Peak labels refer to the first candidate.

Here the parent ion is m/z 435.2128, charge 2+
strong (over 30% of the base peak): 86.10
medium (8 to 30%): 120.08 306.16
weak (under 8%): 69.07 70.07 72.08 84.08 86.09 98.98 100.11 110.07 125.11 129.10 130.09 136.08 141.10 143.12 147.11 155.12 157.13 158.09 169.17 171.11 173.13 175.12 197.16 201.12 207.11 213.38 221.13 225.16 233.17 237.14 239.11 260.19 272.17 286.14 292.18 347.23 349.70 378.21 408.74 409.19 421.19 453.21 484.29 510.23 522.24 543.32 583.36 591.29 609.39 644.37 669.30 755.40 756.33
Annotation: 86.10 = imm(L/I), 120.08 = imm(F), 306.16 = y2+, 173.13 = a2+, 175.12 = y1+, 201.12 = b2+, 669.30 = y5+, 421.19 = y3+, 522.24 = y4+, 756.33 = y6+, 158.09 = y1-NH3+
Ranking:
1. LSFTDMR, 99%
Calculated monoisotopic mass: 868.4113 Da | Matched intensity: 57% | Cleavages seen: 6 of 6 | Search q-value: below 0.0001 | Precursor neutral mass: 868.411 Da

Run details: The sample originates from Maribacter sp. MAR_2009_72. Sample conditions: strain: MAR_2009_72 (DSM 29384); material: cells; medium: HaHa_100V with 0.3 g/L casamino acids; treatment: galactose; dose: 2 g/L; time: harvest at OD600 0.25. Proteins were cut into peptides with trypsin. Instrument: Q Exactive HF (fragmentation by HCD).